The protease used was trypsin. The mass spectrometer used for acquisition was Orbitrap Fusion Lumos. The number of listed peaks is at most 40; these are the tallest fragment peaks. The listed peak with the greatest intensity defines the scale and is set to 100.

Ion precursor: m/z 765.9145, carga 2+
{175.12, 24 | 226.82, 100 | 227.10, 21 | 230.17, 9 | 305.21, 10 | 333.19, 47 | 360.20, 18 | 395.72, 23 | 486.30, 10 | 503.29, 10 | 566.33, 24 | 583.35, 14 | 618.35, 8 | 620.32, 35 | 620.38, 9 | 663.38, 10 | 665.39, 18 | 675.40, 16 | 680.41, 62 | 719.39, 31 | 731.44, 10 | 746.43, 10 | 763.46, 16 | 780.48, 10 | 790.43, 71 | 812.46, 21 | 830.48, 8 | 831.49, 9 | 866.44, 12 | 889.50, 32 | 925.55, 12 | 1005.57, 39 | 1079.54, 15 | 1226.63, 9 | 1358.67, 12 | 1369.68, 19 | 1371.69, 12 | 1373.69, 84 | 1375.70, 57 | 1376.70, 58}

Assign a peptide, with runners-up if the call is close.
1. [TMTpro]-FNVFIGTDSAR	almost certain, 99%

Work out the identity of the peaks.
y1 +R 175.12, y3 +SA 333.19, y8 866.44, y10 +NV 1079.54, b2 +[TMTpro]-FN 566.33, b3 +V 665.39, b4 +F 812.46, b5 +I 925.55, tag ion 305.21
Probably co-isolated: [TMTpro]-GEEVAVLTDAPEVPPPITR, 3+, precursor 765.42. Ions: y4 486.30, y5 583.35, b3 620.32, y6 680.41, b4 719.39, b5 790.43, b6 889.50, y9 1005.57